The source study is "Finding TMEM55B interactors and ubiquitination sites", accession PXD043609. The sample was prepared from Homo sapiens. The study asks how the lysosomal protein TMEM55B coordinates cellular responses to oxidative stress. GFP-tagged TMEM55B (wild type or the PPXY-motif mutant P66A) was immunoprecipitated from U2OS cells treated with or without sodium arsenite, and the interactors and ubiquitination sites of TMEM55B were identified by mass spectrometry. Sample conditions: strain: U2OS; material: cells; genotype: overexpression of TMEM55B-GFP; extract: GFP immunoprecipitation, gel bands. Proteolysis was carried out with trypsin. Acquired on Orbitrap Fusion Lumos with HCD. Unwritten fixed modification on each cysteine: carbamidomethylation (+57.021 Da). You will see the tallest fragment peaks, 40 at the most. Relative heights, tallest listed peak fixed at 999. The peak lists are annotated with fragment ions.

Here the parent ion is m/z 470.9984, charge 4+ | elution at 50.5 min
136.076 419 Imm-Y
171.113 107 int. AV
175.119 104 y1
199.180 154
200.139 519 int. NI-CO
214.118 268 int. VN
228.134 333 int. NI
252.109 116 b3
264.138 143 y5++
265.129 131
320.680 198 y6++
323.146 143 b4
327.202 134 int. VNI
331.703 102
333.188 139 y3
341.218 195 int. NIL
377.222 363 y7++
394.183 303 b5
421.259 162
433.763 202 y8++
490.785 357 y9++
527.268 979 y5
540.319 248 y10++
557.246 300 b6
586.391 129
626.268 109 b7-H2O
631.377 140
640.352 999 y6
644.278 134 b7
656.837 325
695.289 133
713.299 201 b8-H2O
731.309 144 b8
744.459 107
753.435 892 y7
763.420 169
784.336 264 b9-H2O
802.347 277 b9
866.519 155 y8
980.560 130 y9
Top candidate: GGHAAYSSAVNILLGHGTR (0.99)
Molecular formula: C81H129N27O25
Share of listed intensity explained: 85%
Source protein: NPC intracellular cholesterol transporter 1 (NPC1, O15118)
Taxon: Homo sapiens
Precursor neutral mass: 1879.964 Da